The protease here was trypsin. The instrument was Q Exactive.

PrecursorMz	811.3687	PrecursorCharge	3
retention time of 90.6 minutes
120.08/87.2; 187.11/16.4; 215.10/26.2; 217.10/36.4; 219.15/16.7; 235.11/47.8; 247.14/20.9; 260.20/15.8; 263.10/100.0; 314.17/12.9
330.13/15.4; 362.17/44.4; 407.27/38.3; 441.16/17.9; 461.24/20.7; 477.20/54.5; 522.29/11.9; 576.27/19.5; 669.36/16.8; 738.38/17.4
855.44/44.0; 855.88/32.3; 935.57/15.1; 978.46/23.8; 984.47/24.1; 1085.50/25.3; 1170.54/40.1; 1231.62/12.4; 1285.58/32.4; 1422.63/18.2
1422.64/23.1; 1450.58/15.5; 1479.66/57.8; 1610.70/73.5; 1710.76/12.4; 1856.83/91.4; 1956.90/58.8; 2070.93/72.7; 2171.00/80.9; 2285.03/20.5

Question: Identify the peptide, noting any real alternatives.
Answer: FDVDVFVMGHDWEGEFDFLK
Reliability: 0.99

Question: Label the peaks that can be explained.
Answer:
- 260.20: y2
- 407.27: y3
- 522.29: y4
- 669.36: y5
- 984.47: y8
- 1170.54: y9
- 1285.58: y10
- 1422.63: y11
- 1479.66: y12
- 1610.70: y13
- 1856.83: y15
- 978.46: y16++
- 2070.93: y17
- 1085.50: y18++
- 2285.03: y19
- 263.10: b2
- 362.17: b3
- 477.20: b4
- 576.27: b5
- 235.11: a2
- 187.11: int DV-CO
- 215.10: int DV
- 219.15: int VF-CO
- 247.14: int VF
- 314.17: int VDV
- 330.13: int DVD
- 441.16: int MGHD
- 461.24: int VDVF
- 120.08: imm F

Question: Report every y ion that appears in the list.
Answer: y2, y3, y4, y5, y8, y9, y10, y11, y12, y13, y15, y16, y17, y18 and y19.